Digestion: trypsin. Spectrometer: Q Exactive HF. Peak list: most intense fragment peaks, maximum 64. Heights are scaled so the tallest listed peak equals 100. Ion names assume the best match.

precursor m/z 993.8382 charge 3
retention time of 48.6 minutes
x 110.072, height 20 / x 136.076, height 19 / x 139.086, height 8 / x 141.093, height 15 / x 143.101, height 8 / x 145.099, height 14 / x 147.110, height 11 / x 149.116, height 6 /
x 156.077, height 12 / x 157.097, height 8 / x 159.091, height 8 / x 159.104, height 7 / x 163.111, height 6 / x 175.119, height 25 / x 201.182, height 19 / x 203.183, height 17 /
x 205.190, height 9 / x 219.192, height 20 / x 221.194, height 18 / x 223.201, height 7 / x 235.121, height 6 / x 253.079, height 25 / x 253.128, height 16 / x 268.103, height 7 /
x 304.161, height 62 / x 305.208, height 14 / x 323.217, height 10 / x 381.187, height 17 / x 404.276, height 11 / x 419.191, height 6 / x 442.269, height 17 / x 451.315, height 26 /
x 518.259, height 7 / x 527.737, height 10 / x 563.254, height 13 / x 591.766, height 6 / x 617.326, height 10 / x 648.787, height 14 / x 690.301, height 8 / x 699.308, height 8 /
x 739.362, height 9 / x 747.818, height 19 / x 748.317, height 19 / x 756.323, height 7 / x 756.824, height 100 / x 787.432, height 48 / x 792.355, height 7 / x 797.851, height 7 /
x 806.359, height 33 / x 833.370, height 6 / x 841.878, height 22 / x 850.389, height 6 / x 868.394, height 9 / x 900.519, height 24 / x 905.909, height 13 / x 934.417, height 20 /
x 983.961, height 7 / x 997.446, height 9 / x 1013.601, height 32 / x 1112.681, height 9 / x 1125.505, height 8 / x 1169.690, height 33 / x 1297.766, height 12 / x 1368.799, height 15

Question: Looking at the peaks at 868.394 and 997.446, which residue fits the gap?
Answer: Measured gap 129.052 versus residue mass 129.043: a match to glutamate (E).

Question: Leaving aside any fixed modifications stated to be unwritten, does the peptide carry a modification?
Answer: Modified: yes (an iTRAQ 8-plex tag on the N-terminus and carbamidomethylation on C2).

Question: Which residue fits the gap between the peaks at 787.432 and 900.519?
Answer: The spacing comes out at 113.087. That corresponds to leucine or isoleucine (L/I), residue mass 113.084.

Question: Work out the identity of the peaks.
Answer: 110.072 immonium H, 157.097 internal GV, 175.119 y1+, 304.161 y2+, 419.191 y3+, 442.269 b1+, 518.259 y4+, 527.737 b6++, 563.254 b7++, 591.766 b8++, 617.326 y5+, 648.787 b9++, 690.301 b10-H2O++, 699.308 b10++, 739.362 b3+, 747.818 b11-H2O++, 748.317 b11-NH3++, 756.824 b11++, 787.432 y7+, 797.851 b12-NH3++, 806.359 b12++, 833.370 b13-NH3++, 841.878 b13++, 850.389 b4-H2O+, 868.394 b4+, 900.519 y8+, 905.909 b14++, 934.417 b15++, 983.961 b16++, 997.446 b5+, 1013.601 y9+, 1112.681 y10+, 1125.505 b7+, 1169.690 y11+, 1368.799 y13+

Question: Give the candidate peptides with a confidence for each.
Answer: (+304.21)-HC(+57.02)HEEGAGNTDVAQGVLLGLVVDER
Probability: 99%

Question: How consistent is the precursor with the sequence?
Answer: Using the theoretical m/z of 993.8347, one obtains an error of +3.5 ppm.

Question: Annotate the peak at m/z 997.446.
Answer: The ion at m/z 997.446 is b5+, corresponding to the first 5 residues (HCHEE), charge 1+.

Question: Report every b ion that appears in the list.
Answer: b1, b3, b4, b5, b6, b7, b8, b9, b10, b11, b12, b13, b14, b15 and b16.